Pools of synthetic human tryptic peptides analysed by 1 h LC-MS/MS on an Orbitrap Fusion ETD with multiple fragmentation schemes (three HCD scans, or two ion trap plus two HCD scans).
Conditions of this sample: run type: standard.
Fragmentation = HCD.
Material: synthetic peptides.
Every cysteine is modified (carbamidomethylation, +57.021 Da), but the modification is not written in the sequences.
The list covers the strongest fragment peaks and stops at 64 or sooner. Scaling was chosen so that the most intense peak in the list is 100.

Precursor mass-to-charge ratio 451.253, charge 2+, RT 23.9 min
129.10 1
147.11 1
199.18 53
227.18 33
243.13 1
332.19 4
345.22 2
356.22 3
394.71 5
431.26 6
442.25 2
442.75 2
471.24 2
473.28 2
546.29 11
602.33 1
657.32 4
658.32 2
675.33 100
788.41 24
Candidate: LLEDVGQK
Match confidence: firm
Backbone bonds with an ion: 6 of 7; Order not fixed by the main ion series: G6-Q7
Peaks accounted for:
mz,ion
147.11,y(1)
332.19,y(3)
431.26,y(4)
546.29,y(5)
675.33,y(6)
788.41,y(7)
394.71,y(7)++
227.18,b(2)
356.22,b(3)
471.24,b(4)
129.10,y(1)-H2O
657.32,y(6)-H2O
199.18,a(2)
442.25,prec-H2O++
243.13,int. LE
442.75,prec-H2O++ iso1